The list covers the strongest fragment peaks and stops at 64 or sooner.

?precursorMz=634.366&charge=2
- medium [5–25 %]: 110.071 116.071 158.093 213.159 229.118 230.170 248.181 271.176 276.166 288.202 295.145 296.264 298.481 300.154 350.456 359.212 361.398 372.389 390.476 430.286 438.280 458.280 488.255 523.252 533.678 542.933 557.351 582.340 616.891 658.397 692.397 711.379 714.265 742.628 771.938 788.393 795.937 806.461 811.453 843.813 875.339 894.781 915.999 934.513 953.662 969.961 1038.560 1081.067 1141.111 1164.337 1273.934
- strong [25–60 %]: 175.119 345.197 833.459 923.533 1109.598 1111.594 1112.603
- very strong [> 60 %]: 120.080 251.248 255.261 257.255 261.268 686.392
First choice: [+229.1629]-DIVEFFLR
ID confidence: 99%
Molecular formula: C58[13C]4H95N12[15N]O15 | Theoretical neutral mass: 1266.7175 Da | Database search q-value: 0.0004 | Protein: Ion transport domain-containing protein (MGAL_10B009015, A0A8B6GIP7) | Location: 462-469 | Protein's organism: Mytilus galloprovincialis | Precursor neutral mass: 1266.717 Da | Order not fixed by the main ion series: none
Fragment ions: 120.08 -> imm. F; 158.09 -> y1-NH3; 175.12 -> y1; 230.17 -> cleaved tag; 271.18 -> y2-NH3; 288.20 -> y2; 345.20 -> b1; 430.29 -> a2; 458.28 -> b2; 523.25 -> int(VEFF); 557.35 -> b3; 582.34 -> y4; 658.40 -> a4; 686.39 -> b4; 711.38 -> y5; 833.46 -> b5; 923.53 -> y7

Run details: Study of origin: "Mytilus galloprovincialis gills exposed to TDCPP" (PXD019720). Organism of origin: Mytilus galloprovincialis. Sample details: run type: fraction series; material: gills; mixed conditions: control, solvent control (acetone) and TDCPP 10 µg/L at 7 and 28 days; extract: high pH reversed-phase peptide fraction; fraction: fraction 7. Proteolytic enzyme: trypsin. Instrument for these spectra: LTQ Orbitrap Elite.